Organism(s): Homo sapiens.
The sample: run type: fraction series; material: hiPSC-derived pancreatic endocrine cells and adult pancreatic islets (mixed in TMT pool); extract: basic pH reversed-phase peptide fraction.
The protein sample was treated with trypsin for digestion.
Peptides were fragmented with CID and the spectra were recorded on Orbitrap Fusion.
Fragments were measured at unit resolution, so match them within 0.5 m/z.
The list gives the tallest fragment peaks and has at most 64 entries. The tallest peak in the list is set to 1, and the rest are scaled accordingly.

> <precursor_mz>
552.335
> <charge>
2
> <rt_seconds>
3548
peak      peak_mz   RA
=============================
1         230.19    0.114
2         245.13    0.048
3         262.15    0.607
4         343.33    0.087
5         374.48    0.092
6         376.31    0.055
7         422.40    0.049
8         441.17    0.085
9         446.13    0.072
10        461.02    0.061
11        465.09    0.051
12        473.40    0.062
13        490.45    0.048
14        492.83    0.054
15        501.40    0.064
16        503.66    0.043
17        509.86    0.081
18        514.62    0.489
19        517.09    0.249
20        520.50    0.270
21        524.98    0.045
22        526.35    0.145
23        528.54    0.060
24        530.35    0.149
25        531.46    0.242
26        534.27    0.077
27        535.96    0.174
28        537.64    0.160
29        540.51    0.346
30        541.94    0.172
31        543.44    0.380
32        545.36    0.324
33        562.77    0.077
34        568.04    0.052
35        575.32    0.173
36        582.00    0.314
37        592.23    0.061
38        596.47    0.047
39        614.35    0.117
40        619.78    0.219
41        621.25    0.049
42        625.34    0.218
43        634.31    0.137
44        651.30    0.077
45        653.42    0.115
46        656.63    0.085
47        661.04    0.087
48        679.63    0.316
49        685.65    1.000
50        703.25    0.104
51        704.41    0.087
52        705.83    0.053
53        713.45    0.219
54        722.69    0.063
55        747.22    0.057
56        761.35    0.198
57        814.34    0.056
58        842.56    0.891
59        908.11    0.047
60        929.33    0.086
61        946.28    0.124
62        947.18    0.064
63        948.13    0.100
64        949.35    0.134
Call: [TMT6plex]-LGTLVESR
Chance of being right: 99%
Theoretical neutral mass: 1102.6549 Da | Matched intensity: 27% | Bonds covered: 5 of 7 | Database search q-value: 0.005 | Protein match: Laminin subunit alpha-1 (LAMA1, P25391) | Location: 2609-2616 | Protein's organism: Homo sapiens | Measured neutral mass: 1102.655 Da
Peak assignments:
mz,ion
245.13,y2-NH3
262.15,y2
343.33,b1
473.40,a3
490.45,y4
501.40,b3
543.44,prec-H2O 2+
596.47,b4-H2O
614.35,b4
713.45,b5
761.35,y7
842.56,b6